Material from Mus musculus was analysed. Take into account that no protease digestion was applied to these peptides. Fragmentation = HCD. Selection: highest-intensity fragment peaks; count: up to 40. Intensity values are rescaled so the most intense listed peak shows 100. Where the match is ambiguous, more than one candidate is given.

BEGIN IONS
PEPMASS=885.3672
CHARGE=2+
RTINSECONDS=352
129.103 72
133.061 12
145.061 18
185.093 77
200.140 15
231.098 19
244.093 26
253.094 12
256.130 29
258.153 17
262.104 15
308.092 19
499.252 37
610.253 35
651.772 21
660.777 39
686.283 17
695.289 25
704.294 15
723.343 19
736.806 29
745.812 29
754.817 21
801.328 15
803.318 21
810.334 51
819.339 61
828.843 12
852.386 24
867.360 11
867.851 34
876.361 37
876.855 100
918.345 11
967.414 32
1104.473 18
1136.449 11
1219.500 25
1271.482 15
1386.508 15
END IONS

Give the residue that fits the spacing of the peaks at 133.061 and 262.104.
The gap is 129.043, which matches glutamate (E), residue mass 129.043.

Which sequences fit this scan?
[Acetyl]-AAAKDSHEDHDTSTEN
Confidence: 99%

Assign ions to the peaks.
133.061: y1; 185.093: b2; 200.140: int. AK; 231.098: int. TE; 244.093: y2-H2O; 253.094: int. DH; 256.130: b3; 262.104: y2; 499.252: b5; 610.253: b11^2; 651.772: b12-H2O^2; 660.777: b12^2; 695.289: b13-H2O^2; 704.294: b13^2; 723.343: b7; 745.812: b14-H2O^2; 754.817: b14^2; 803.318: y7; 810.334: b15-H2O^2; 819.339: b15^2; 828.843: y15^2; 852.386: b8; 876.361: prec-H2O^2; 876.855: prec-NH3^2; 918.345: y8; 967.414: b9; 1104.473: b10; 1219.500: b11; 1271.482: y11; 1386.508: y12

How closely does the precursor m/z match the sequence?
The expected m/z is 885.3641, making the error +3.5 ppm.

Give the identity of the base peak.
That peak, m/z 876.855, is prec-NH3^2: the whole peptide after loss of ammonia.

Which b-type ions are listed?
b2, b3, b5, b7, b8, b9, b10, b11, b12, b13, b14 and b15.

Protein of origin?
Ran-specific GTPase-activating protein (Ranbp1, P34022), residues 2 to 17.